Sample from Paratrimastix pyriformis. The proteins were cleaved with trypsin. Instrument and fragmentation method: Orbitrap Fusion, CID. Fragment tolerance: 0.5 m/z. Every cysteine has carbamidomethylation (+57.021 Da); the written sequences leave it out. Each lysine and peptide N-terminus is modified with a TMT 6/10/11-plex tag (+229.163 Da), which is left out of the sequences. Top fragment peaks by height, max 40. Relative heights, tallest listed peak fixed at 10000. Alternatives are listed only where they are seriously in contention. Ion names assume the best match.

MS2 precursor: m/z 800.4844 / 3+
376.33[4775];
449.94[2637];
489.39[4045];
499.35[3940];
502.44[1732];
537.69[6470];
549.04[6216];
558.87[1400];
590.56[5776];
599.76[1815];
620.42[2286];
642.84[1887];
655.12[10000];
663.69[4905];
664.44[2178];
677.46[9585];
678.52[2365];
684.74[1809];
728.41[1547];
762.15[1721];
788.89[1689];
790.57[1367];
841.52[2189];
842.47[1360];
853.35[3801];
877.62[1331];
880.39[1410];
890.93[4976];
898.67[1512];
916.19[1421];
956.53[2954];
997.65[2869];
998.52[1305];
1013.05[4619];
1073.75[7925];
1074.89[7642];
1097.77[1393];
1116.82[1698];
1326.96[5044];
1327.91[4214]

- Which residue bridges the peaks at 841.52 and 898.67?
  For a gap of 57.15, the match is glycine (G), with residue mass 57.02.

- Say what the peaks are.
  376.33 is y1, 489.39 is y2, 620.42 is y3, 677.46 is y4, 790.57 is y5, 877.62 is y6, 1073.75 is y8, 502.44 is b3, 728.41 is b5, 841.52 is b6, 898.67 is b7, 449.94 is b7²⁺, 997.65 is b8, 499.35 is b8²⁺, 549.04 is b9²⁺, 599.76 is b10²⁺, 663.69 is b11²⁺, 762.15 is b13²⁺, 890.93 is b16²⁺, 956.53 is b17²⁺, 1013.05 is b18²⁺, 590.56 is b10-H2O²⁺, 655.12 is b11-H2O²⁺, 678.52 is y4 13C, 842.47 is b6 13C, 998.52 is b8 13C

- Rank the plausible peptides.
  #1 NGTLLIGVVTEPVSLGMIK (confidence 0.99)

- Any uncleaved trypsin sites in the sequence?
  None.

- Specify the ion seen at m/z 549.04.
  Ion b9²⁺ is the peak at m/z 549.04: the first 9 residues (NGTLLIGVV), charge 2+.

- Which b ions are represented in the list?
  b3, b5, b6, b7, b8, b9, b10, b11, b13, b16, b17 and b18.